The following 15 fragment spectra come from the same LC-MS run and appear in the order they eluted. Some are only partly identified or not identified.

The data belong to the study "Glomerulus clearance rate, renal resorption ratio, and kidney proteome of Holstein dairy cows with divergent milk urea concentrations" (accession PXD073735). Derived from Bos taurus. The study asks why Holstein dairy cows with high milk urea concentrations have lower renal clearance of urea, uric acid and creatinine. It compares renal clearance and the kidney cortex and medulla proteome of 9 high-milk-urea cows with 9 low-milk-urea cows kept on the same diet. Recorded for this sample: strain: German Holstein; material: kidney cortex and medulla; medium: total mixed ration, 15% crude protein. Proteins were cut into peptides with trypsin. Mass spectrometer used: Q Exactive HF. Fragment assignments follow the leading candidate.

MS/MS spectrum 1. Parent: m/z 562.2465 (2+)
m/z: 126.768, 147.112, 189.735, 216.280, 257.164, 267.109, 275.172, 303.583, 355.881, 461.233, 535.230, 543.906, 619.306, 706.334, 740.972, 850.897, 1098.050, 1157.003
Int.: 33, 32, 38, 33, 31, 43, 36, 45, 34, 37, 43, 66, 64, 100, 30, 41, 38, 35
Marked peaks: 147.112 (y1), 275.172 (y2), 461.233 (y4), 619.306 (y6), 706.334 (y7)
Best hit: EGSGSSGTGEQK - 0.90
Modified residues: none | Explained intensity: 35% | Precursor neutral mass: 1122.478 Da | Residues whose order the peaks leave open: E1-S5, G7-T8, G9-E10

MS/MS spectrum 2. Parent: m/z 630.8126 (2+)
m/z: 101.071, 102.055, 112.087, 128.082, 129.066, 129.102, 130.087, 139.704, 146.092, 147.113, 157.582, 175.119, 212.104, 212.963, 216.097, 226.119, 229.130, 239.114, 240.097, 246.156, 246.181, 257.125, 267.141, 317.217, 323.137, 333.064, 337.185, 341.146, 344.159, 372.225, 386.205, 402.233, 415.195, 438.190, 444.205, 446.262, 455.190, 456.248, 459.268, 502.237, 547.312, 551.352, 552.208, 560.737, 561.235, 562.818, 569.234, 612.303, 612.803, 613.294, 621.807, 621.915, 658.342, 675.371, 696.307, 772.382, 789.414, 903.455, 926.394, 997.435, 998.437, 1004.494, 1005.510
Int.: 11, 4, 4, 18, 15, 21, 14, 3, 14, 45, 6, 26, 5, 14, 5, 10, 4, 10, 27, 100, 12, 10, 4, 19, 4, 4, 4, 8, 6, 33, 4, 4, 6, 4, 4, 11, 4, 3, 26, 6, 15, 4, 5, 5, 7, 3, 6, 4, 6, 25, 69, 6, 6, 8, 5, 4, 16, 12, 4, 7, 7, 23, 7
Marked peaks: 101.071 (a1), 102.055 (immonium E), 129.102 (y1-H2O), 130.087 (y1-NH3), 147.113 (y1), 216.097 (internal-TN), 229.130 (a2), 239.114 (b2-H2O), 240.097 (b2-NH3), 246.181 (y2), 257.125 (b2), 317.217 (y3), 341.146 (b3-NH3), 344.159 (internal-QTN), 386.205 (y7-H2O 2+), 446.262 (y4), 455.190 (b4-NH3), 547.312 (y5), 569.234 (b5-NH3), 621.807 (p-H2O 2+), 658.342 (y6-NH3), 675.371 (y6), 696.307 (b6-H2O), 772.382 (y7-NH3), 789.414 (y7), 903.455 (y8), 926.394 (b8-H2O), 997.435 (b9-H2O), 998.437 (b9-H2O 13C), 1004.494 (y9)
Best hit: QQTNNQTEAVK - 0.99
Modified residues: none | Explained intensity: 50% | Precursor neutral mass: 1259.611 Da | Residues whose order the peaks leave open: none

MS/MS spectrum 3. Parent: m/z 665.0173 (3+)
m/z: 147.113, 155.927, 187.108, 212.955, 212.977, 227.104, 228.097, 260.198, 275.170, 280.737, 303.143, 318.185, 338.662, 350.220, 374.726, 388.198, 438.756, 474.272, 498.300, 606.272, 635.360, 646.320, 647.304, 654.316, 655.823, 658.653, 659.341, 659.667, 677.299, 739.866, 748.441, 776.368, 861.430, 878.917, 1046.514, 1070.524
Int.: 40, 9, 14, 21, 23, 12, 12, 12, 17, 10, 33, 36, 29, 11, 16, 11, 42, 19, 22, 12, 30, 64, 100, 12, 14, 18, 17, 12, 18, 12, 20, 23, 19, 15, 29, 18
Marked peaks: 147.113 (y1), 275.170 (y3), 318.185 (b5 2+), 350.220 (internal-IVH), 374.726 (b6 2+), 438.756 (b7 2+), 474.272 (b8 2+), 498.300 (b4), 635.360 (b5), 659.341 (p-NH3 3+), 739.866 (y14-NH3 2+), 748.441 (b6), 861.430 (y8), 1046.514 (y10)
Best hit: REIVHLQAGQC(+71.04)GNQIGAK - 0.45 or REIVHIQAGQC(+71.04)GNQIGAK - 0.45
These differ only by I and L, which have the same mass.
Precursor neutral mass: 1992.030 Da

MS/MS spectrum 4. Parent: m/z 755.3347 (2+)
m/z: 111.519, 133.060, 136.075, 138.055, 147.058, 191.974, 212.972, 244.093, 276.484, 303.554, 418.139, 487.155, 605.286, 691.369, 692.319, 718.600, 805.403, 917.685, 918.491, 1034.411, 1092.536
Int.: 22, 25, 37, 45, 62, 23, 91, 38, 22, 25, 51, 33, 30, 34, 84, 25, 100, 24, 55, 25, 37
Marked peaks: 244.093 (b2), 418.139 (b3), 605.286 (y7), 692.319 (y8), 805.403 (y9), 918.491 (y10), 1092.536 (y11)
Best hit: DQC(+71.04)C(+71.04)IISGESGAGK - 0.90
Modified residues: propionamide on C3 and propionamide on C4 | Explained intensity: 45% | Precursor neutral mass: 1508.655 Da | Residues whose order the peaks leave open: D1-Q2, G8-K14

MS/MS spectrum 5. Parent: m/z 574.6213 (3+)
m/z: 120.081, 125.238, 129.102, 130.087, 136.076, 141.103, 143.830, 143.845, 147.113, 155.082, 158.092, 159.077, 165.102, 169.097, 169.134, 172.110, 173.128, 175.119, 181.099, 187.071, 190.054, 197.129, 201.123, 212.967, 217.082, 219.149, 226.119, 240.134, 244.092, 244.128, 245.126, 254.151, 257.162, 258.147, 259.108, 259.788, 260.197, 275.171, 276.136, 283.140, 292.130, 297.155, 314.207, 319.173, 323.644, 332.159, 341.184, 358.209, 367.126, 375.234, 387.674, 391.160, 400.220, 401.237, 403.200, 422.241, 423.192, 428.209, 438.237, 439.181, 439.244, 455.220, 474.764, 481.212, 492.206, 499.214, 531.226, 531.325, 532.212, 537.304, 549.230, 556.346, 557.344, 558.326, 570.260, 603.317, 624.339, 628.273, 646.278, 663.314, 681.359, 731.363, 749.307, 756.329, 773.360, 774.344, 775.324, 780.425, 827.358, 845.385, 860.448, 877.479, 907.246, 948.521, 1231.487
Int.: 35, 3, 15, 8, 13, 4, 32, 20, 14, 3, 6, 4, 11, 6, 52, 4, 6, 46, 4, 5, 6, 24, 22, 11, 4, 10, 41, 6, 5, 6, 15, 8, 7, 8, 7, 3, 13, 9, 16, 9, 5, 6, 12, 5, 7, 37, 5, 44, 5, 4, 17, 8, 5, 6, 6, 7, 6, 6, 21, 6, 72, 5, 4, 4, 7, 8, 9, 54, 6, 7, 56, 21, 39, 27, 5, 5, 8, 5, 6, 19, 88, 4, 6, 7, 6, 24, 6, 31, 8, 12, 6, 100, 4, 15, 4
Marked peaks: 120.081 (immonium F), 129.102 (y1-H2O), 130.087 (y1-NH3), 136.076 (immonium Y), 141.103 (internal-AP-CO), 147.113 (y1), 155.082 (internal-GP), 159.077 (internal-TG), 169.097 (internal-AP), 169.134 (internal-PV-CO), 197.129 (internal-PV), 217.082 (internal-DT), 226.119 (internal-PQ), 244.092 (internal-QD), 244.128 (internal-VGS), 254.151 (internal-PVG), 257.162 (y2-H2O), 258.147 (y2-NH3), 259.108 (b2-NH3), 275.171 (y2), 276.136 (b2), 283.140 (internal-GPQ), 292.130 (internal-YQ), 297.155 (internal-PQA), 341.184 (y6 2+), 391.160 (b3), 438.237 (y3), 439.244 (y8 2+), 474.764 (y9 2+), 492.206 (b4), 531.226 (b5-H2O), 532.212 (b5-NH3), 537.304 (y4), 549.230 (b5), 603.317 (internal-PVGSVY), 624.339 (y5), 628.273 (b6-H2O), 646.278 (b6), 681.359 (y6), 756.329 (b7-H2O), 774.344 (b7), 780.425 (y7), 827.358 (b8-H2O), 845.385 (b8), 860.448 (y8-NH3), 877.479 (y8), 948.521 (y9)
Best hit: FQDTGPQAPVGSVYQK - 0.99
Modified residues: none | Explained intensity: 58% | Precursor neutral mass: 1720.842 Da | Residues whose order the peaks leave open: F1-Q2

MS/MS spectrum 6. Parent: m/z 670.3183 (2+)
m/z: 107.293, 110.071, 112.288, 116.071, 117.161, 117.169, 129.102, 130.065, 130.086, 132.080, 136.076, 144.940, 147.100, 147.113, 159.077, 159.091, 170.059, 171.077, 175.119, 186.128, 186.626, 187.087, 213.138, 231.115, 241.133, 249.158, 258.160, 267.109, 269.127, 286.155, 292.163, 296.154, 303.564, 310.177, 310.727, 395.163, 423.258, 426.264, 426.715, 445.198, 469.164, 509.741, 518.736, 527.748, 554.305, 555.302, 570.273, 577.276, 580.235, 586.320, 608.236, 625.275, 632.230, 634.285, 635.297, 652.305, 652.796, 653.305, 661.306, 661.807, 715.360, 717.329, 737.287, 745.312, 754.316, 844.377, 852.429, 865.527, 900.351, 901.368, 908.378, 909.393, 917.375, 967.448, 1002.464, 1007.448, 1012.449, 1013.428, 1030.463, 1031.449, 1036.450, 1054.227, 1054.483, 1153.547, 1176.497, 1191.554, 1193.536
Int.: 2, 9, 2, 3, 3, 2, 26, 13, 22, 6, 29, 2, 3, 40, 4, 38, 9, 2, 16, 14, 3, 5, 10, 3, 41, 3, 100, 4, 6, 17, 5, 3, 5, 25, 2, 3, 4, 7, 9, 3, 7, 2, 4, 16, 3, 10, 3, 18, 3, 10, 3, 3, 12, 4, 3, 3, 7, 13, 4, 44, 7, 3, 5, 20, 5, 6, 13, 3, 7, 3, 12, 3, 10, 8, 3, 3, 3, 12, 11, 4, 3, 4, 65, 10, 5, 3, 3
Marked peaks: 110.071 (immonium H), 129.102 (y1-H2O), 130.086 (y1-NH3), 136.076 (immonium Y), 147.113 (y1), 159.091 (immonium W), 258.160 (a2), 267.109 (internal-HE), 286.155 (b2), 292.163 (y2-H2O), 310.177 (y2), 423.258 (y3), 426.715 (y6 2+), 518.736 (y8-H2O 2+), 527.748 (y8 2+), 577.276 (y9 2+), 586.320 (y4), 625.275 (b5), 661.306 (p-H2O 2+), 661.807 (p-NH3 2+), 715.360 (y5), 754.316 (b6), 852.429 (y6), 917.375 (b7), 967.448 (y7), 1002.464 (a8), 1012.449 (b8-H2O), 1030.463 (b8), 1054.483 (y8), 1153.547 (y9), 1193.536 (b9)
Best hit: WVSDHEYLYK - 0.99
Modified residues: none | Explained intensity: 62% | Precursor neutral mass: 1338.622 Da | Residues whose order the peaks leave open: none

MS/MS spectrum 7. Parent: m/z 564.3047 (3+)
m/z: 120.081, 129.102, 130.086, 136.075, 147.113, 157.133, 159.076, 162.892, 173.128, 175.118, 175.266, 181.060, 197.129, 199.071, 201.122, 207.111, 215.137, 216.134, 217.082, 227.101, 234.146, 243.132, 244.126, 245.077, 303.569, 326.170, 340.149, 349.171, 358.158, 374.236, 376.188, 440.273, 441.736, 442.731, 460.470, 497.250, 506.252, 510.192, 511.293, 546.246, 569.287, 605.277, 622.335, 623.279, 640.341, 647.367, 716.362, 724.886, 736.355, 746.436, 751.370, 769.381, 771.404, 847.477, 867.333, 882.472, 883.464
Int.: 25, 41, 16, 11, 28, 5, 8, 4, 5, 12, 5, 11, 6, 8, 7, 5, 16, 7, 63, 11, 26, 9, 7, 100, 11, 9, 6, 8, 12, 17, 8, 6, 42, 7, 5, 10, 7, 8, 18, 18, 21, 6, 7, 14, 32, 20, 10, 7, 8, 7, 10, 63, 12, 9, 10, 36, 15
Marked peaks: 120.081 (immonium F), 129.102 (y1-H2O), 130.086 (y1-NH3), 147.113 (y1), 216.134 (a2), 227.101 (b2-NH3), 244.126 (b2), 569.287 (b5), 647.367 (y6), 716.362 (b6), 746.436 (y7), 847.477 (y8)
Best hit: KDPEVFQTVSDGLKK - 0.95
Modified residues: none | Explained intensity: 22% | Precursor neutral mass: 1689.892 Da | Residues whose order the peaks leave open: K1-D2, P3-V5, S10-K14

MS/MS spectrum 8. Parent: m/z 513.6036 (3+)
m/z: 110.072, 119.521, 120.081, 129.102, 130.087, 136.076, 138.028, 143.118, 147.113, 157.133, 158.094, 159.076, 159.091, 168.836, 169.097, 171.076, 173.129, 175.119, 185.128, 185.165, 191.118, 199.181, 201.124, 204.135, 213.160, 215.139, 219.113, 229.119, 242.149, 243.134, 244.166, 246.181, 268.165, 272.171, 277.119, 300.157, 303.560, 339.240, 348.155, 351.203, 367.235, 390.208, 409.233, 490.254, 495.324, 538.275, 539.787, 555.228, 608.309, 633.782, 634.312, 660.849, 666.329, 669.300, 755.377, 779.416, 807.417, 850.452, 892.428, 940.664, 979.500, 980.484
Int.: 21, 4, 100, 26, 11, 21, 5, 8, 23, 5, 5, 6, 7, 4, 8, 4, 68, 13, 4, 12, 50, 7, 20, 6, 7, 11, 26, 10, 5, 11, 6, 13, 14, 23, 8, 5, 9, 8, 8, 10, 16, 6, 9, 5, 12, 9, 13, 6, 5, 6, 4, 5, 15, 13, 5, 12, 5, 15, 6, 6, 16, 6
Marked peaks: 110.072 (immonium H), 120.081 (immonium F), 157.133 (internal-AL-CO), 158.094 (y1-NH3), 175.119 (y1), 185.128 (internal-AL), 185.165 (internal-IV-CO), 191.118 (a2), 201.124 (internal-VE-CO), 213.160 (internal-IV), 215.139 (internal-EI-CO), 219.113 (b2), 229.119 (internal-VE), 242.149 (internal-LQ), 243.134 (internal-EI), 272.171 (y2), 277.119 (internal-FE), 300.157 (internal-VEA), 348.155 (b3), 390.208 (y6 2+), 409.233 (y3), 490.254 (y8 2+), 538.275 (y4), 539.787 (y9 2+), 634.312 (b11 2+), 660.849 (y11 2+), 666.329 (y5), 779.416 (y6), 850.452 (y7), 979.500 (y8)
Best hit: AFEIVEALQEHPR - 0.99
Modified residues: none | Explained intensity: 56% | Precursor neutral mass: 1537.789 Da | Residues whose order the peaks leave open: A1-F2

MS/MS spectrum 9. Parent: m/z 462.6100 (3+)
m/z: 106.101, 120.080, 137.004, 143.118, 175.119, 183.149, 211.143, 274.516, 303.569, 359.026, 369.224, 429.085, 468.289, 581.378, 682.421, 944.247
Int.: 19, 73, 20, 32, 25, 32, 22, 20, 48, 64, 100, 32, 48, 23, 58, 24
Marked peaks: 120.080 (immonium F), 143.118 (a2), 175.119 (y1), 369.224 (y3), 468.289 (y4), 581.378 (y5), 682.421 (y6)
Best hit: VASSVFITLVPPR - 0.90
Modified residues: none | Explained intensity: 56% | Precursor neutral mass: 1384.808 Da | Residues whose order the peaks leave open: V1-I7

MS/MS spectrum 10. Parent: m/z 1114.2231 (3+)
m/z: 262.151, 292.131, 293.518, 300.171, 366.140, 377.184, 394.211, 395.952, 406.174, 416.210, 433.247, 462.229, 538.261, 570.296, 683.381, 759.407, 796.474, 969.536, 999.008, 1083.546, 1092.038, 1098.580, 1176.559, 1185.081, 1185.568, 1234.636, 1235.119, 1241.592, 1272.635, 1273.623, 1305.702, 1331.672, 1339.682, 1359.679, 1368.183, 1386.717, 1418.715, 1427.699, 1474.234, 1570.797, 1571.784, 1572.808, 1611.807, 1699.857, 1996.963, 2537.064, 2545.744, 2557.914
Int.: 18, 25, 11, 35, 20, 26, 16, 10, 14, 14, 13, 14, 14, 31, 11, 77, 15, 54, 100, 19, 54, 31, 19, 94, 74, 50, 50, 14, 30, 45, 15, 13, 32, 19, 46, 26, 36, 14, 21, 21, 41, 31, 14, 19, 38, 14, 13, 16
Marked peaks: 292.131 (internal-YQ), 377.184 (b3), 406.174 (internal-NYQ), 416.210 (y4-NH3), 433.247 (y4), 570.296 (y5), 683.381 (y6), 796.474 (y7), 999.008 (y18 2+), 1092.038 (y20 2+), 1176.559 (y21-NH3 2+), 1185.081 (y21 2+), 1234.636 (y10), 1305.702 (y11), 1339.682 (y24 2+), 1359.679 (y25-NH3 2+), 1368.183 (y25 2+), 1418.715 (y26 2+), 1474.234 (y27-NH3 2+), 1570.797 (y13), 1996.963 (y18)
Best hit: VNYQTGPIVWGEPGTNGQHAFYQLIHQGTK - 0.90
Modified residues: none | Explained intensity: 49% | Precursor neutral mass: 3339.647 Da | Residues whose order the peaks leave open: V1-Y3, P7-V9, G11-E12, P13-G17, Q18-H19, F21-Q23, Q27-K30
Likely also present: LWVQQGQLC(+71.04)EPLPSLAESR, 2+, precursor 1113.07. Ions: 262.151 (y2), 300.171 (b2), 462.229 (y4), 759.407 (y7), 969.536 (y9), 1098.580 (y10), 1272.635 (y11)

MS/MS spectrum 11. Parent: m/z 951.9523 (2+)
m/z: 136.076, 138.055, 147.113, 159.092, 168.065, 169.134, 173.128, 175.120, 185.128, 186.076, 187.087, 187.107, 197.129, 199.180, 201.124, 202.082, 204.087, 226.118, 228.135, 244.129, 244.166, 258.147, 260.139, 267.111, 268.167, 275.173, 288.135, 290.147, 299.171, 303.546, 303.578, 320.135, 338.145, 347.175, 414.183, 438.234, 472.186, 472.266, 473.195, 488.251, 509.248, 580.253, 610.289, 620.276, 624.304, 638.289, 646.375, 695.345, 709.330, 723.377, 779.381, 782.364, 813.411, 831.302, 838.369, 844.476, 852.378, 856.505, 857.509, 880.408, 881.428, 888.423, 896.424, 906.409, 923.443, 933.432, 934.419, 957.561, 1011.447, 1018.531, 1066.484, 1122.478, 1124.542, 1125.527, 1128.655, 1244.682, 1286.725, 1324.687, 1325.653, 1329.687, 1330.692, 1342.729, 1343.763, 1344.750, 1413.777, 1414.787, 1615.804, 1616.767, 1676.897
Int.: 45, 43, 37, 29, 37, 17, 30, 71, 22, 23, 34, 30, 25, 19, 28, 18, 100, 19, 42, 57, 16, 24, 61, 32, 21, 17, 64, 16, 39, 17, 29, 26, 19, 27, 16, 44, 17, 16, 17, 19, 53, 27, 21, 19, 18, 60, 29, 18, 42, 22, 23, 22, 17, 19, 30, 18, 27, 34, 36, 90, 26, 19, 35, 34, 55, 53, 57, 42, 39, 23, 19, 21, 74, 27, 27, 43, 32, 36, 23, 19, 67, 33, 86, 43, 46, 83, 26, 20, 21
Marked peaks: 136.076 (immonium Y), 147.113 (y1), 159.092 (immonium W), 258.147 (y2-NH3), 260.139 (a2), 275.173 (y2), 288.135 (b2), 414.183 (b4-H2O), 438.234 (y3), 624.304 (y4), 695.345 (y5), 779.381 (b7), 896.424 (y7), 1011.447 (y8), 1124.542 (y9), 1615.804 (y14)
Best hit: TWGSFTVLDNSAWYQK - 0.99
Modified residues: none | Explained intensity: 19% | Precursor neutral mass: 1901.890 Da | Residues whose order the peaks leave open: T1-W2, G3-V7, N10-S11

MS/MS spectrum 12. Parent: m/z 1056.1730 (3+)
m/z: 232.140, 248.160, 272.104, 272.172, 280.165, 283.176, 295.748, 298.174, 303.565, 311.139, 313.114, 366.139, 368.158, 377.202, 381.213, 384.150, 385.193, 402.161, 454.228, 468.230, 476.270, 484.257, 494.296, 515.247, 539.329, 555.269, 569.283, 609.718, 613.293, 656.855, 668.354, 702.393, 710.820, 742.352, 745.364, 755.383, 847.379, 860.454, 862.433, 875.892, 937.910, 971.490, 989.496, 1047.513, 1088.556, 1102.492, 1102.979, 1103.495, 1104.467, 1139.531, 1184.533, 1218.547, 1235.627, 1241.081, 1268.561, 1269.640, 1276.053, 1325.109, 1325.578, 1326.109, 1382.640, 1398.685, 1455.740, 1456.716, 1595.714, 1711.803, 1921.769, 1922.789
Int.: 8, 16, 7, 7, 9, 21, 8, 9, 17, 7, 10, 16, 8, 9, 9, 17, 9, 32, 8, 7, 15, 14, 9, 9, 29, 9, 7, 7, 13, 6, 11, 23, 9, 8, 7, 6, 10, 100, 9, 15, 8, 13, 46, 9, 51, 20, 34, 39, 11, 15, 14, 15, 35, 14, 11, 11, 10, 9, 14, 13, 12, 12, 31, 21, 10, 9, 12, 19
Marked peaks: 248.160 (y2), 280.165 (internal-PSL-H2O), 298.174 (internal-PSL), 368.158 (internal-GYF), 377.202 (y3), 385.193 (internal-PC(+71.04)I), 454.228 (b5-H2O), 476.270 (y4), 484.257 (internal-PC(+71.04)IV), 555.269 (b6-H2O), 668.354 (b7-H2O), 860.454 (y7), 875.892 (b18-H2O 2+), 971.490 (y8-H2O), 989.496 (y8), 1088.556 (y9), 1184.533 (y21 2+), 1235.627 (y10), 1241.081 (y22 2+), 1398.685 (y11), 1455.740 (y12), 1711.803 (b17)
Best hit: SSPSLTILAGGHC(+71.04)DDSVGYFVEPC(+71.04)IVETK - 0.90
Modified residues: propionamide on C13 and propionamide on C24 | Explained intensity: 43% | Precursor neutral mass: 3165.497 Da | Residues whose order the peaks leave open: S1-I7, A9-V17, P23-I25, T28-K29

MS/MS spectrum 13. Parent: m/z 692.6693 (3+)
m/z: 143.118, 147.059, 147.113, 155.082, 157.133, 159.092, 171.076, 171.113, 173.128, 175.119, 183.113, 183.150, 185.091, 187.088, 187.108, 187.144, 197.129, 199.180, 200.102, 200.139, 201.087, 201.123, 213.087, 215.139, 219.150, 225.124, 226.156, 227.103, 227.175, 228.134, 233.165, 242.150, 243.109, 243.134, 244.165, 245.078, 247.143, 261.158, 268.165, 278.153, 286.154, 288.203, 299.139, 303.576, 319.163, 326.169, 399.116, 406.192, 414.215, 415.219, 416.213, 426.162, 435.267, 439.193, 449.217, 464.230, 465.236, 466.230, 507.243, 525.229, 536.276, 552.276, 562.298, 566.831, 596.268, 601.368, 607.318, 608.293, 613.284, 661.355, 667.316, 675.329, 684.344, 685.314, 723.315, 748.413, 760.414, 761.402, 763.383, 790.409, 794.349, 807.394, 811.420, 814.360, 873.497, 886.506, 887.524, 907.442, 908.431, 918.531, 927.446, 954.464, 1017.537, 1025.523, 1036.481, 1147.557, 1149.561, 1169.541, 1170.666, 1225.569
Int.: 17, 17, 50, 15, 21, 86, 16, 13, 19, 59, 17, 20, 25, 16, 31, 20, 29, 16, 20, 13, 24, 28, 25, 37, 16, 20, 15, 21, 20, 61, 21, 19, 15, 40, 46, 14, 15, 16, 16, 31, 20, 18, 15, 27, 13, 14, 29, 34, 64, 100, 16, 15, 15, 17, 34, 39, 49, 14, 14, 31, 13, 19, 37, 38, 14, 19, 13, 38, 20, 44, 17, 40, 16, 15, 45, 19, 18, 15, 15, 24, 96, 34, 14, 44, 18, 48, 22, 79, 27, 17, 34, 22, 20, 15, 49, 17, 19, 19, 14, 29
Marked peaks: 147.113 (y1), 242.150 (internal-VAA), 245.078 (b2), 319.163 (y3), 406.192 (y4), 426.162 (b4-H2O), 507.243 (y5), 525.229 (b5-H2O), 596.268 (b6-H2O), 608.293 (y6), 667.316 (b7-H2O), 685.314 (b7), 723.315 (y7), 794.349 (y8), 814.360 (b8), 907.442 (y9), 927.446 (b9), 1036.481 (y10), 1149.561 (y11)
Best hit: EDAQVAAEILEIADTTSGDK - 0.99
Modified residues: none | Explained intensity: 24% | Precursor neutral mass: 2074.986 Da | Residues whose order the peaks leave open: E1-D2, A3-A7, G18-D19

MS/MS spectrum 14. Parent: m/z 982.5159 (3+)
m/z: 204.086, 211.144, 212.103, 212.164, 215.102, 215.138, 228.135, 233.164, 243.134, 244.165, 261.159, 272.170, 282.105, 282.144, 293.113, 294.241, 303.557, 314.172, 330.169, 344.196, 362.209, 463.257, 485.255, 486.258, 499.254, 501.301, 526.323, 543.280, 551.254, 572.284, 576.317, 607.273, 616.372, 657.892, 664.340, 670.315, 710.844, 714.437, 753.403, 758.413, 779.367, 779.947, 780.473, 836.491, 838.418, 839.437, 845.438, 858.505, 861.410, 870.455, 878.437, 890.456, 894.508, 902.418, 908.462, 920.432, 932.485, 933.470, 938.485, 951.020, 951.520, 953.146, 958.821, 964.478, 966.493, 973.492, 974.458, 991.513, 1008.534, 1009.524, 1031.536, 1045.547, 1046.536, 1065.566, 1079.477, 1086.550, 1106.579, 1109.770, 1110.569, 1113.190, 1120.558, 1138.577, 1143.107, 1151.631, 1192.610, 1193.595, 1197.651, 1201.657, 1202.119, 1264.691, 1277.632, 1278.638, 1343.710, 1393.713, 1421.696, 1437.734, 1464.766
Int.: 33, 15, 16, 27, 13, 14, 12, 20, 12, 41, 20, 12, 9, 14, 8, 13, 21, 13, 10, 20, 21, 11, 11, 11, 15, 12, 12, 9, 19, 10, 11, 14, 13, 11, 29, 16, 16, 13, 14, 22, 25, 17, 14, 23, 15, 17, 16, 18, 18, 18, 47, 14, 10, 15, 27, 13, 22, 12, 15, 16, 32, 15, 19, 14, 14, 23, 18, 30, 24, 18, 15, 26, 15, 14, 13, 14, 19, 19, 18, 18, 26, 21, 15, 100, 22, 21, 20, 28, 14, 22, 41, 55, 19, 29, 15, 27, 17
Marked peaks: 233.164 (a2), 244.165 (y2), 261.159 (b2), 344.196 (b3-H2O), 362.209 (b3), 501.301 (y5), 576.317 (y11 2+), 870.455 (y8), 966.493 (y9-NH3), 1151.631 (y11), 1264.691 (y12), 1464.766 (y14)
Best hit: LFTLAESLGGYESLAELPAIMTHASVPK - 0.90
Modified residues: none | Explained intensity: 17% | Precursor neutral mass: 2944.526 Da | Residues whose order the peaks leave open: L1-F2, L4-L14, A15-E16, P18-I20, M21-H23, A24-V26, P27-K28

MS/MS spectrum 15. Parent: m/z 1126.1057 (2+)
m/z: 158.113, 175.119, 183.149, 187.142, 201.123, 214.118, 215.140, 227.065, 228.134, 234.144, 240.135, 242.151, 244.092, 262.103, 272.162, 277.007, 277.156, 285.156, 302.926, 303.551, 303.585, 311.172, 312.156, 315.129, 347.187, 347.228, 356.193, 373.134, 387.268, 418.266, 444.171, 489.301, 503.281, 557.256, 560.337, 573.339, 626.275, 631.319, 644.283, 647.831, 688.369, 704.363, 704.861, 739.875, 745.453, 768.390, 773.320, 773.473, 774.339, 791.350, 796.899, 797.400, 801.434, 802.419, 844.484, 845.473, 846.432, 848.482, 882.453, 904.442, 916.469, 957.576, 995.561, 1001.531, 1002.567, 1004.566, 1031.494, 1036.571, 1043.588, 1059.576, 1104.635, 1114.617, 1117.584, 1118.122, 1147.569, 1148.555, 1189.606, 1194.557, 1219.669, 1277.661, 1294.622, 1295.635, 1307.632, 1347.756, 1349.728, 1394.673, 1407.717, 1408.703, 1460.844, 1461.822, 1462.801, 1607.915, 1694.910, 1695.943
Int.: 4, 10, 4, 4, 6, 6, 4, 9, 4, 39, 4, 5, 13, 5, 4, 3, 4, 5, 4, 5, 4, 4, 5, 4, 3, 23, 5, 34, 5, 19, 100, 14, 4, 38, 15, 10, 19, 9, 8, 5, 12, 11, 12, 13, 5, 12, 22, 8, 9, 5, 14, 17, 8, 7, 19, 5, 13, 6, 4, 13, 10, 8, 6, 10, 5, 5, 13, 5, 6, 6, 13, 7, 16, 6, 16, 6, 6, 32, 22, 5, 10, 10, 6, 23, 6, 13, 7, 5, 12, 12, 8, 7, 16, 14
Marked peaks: 201.123 (internal-LS), 214.118 (internal-GGV), 227.065 (b2-H2O), 228.134 (internal-GVA), 234.144 (y2), 242.151 (internal-LAG), 244.092 (internal-DQ), 272.162 (internal-ALS), 285.156 (internal-AGGV), 315.129 (internal-DQA), 347.228 (y3), 373.134 (b3), 418.266 (y4), 444.171 (b4), 489.301 (y5), 557.256 (b5), 560.337 (y6), 626.275 (b6-H2O), 644.283 (b6), 704.363 (b12 2+), 704.861 (b12 2+ 13C), 739.875 (b13 2+), 768.390 (b14 2+), 774.339 (b7-NH3), 791.350 (b7), 796.899 (b15 2+), 797.400 (b15 2+ 13C), 844.484 (y10), 846.432 (b16 2+), 904.442 (b8), 957.576 (y11), 995.561 (y20-NH3 2+), 1104.635 (y12), 1117.584 (p-NH3 2+), 1147.569 (b10), 1219.669 (y13), 1294.622 (b11), 1295.635 (b11 13C), 1347.756 (y14), 1407.717 (b12), 1460.844 (y15), 1607.915 (y16)
Best hit: (+42.01)-SDQALSFLKDFLAGGVAAAISK - 0.99
Modified residues: acetylation on the N-terminus | Explained intensity: 63% | Precursor neutral mass: 2250.197 Da | Residues whose order the peaks leave open: S1-Q3, S21-K22